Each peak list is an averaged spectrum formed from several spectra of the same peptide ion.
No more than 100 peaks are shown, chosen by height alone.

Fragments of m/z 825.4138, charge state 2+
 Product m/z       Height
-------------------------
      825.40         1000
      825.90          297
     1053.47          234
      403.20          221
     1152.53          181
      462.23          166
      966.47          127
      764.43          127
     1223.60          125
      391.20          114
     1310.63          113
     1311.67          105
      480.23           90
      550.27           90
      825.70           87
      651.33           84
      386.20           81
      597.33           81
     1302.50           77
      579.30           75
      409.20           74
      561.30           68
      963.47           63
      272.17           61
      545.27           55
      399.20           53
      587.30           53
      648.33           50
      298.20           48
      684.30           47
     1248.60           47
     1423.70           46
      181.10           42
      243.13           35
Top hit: EPISAVSSDITFPMR (high, 99%)
Mods: none; Chemical formula: C72H116N18O24S; Calculated mass: 1648.8131 Da; Bonds covered: 10 of 14; Order not shown by the fragments: E1-P2, S8-D9, P13-R15
What each peak is: 386.20 y3-NH3; 399.20 a4; 403.20 y3; 409.20 b4-H2O; 480.23 b5-H2O; 550.27 y4; 579.30 b6-H2O; 597.33 b6; 651.33 y5; 684.30 b7; 764.43 y6; 966.47 y8; 1053.47 y9; 1152.53 y10; 1223.60 y11; 1310.63 y12; 1311.67 y12 isotope; 1423.70 y13

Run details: Origin (species): Rattus norvegicus. Precursor fragmentation: CID. The fragment scans are low resolution (about ±0.5 m/z).